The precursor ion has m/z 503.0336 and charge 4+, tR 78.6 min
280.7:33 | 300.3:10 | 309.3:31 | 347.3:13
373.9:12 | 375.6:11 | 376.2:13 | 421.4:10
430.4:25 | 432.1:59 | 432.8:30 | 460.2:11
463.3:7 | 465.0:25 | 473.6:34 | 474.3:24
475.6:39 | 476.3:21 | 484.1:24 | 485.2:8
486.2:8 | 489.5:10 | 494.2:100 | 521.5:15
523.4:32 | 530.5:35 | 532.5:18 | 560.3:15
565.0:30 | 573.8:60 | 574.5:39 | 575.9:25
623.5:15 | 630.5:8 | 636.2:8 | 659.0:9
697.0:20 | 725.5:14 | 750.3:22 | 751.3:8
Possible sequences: {"[+229.1629]-DAGYGGLSLSIEGPSK[+229.1629]": "99%"}
Modified residues: a TMT 6/10/11-plex tag on the N-terminus and a TMT 6/10/11-plex tag on K16
Elemental formula: C83[13C]8H147N19[15N]2O29
Calculated mass: 2008.0883 Da
Matched intensity: 48%
Backbone bonds with an ion: 12 of 15
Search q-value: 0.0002
Protein match: Filamin-A (FLNA, P21333)
Protein positions: 2074-2089
Organism: Homo sapiens
Stretches of unproven order: D1-Y4
Peak identities: y1 (376.2); y2 (463.3); y3 (560.3); y3^2+ (280.7); y4^2+ (309.3); y5^2+ (373.9); y6^2+ (430.4); y8^2+ (530.5); y9^2+ (573.8); y10^2+ (630.5); y11^2+ (659.0); b4 (636.2); b6 (750.3); b8^2+ (475.6); b9^2+ (532.5); b10^2+ (575.9); b12^2+ (697.0); b13^2+ (725.5); b9-H2O^2+ (523.4); b11-H2O^2+ (623.5); b6 M+1 (751.3)

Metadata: Derived from Homo sapiens. The sample: material: formalin-fixed paraffin-embedded tumour tissue; clinical group: soft tissue sarcoma; mixed: 10 sarcoma patient samples plus pooled reference; fraction: high-pH fraction 05. The peptides result from digestion with trypsin. The instrument in this experiment was Orbitrap Fusion Lumos; ions were fragmented by CID. Fragment tolerance: 0.5 m/z.